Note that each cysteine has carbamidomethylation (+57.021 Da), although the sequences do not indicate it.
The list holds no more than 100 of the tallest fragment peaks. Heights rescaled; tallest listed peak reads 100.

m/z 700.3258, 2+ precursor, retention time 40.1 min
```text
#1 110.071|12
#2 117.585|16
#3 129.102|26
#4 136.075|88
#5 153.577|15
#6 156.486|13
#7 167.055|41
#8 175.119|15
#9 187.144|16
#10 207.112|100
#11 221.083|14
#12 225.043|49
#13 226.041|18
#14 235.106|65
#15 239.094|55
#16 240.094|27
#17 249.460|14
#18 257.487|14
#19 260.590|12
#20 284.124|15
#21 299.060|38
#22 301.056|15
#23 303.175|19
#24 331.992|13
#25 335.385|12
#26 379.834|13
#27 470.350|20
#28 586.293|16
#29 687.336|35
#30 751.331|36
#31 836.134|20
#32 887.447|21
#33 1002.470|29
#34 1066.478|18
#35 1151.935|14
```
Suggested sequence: AYVDSLTAEQM[Oxidation]R, probability 0.90
Mods: oxidation on M11; Elemental formula: C58H94N16O22S; Calculated mass: 1398.6449 Da; Mass error: -5.6 ppm; Intensity explained: 36%; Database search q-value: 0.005; Protein: Glutamine--tRNA ligase (glnS, A0A0K2GIC4); Organism: Nitrospira moscoviensis; Precursor neutral mass: 1398.637 Da; Order taken from the database: A1-Y2, D4-L6, T7-M11
What each peak is: 136.075 -> Y immonium | 175.119 -> y1 | 207.112 -> a2 | 235.106 -> b2 | 586.293 -> y5-64 | 751.331 -> y6 | 1066.478 -> y9

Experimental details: The sample analysed here came from Nitrospira moscoviensis. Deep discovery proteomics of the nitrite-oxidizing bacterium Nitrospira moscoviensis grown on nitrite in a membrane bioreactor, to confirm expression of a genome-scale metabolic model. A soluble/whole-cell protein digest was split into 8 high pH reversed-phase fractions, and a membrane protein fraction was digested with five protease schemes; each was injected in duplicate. The sample: run type: fraction series; strain: M-1; genome: NZ_CP011801.1; material: cells; medium: NOB mineral salts medium with nitrite; setting: membrane bioreactor, steady state; extract: soluble protein fraction, high pH reversed-phase fractionated; fraction: high pH fraction 8. The digesting enzyme was trypsin. Instrument of acquisition: Q Exactive.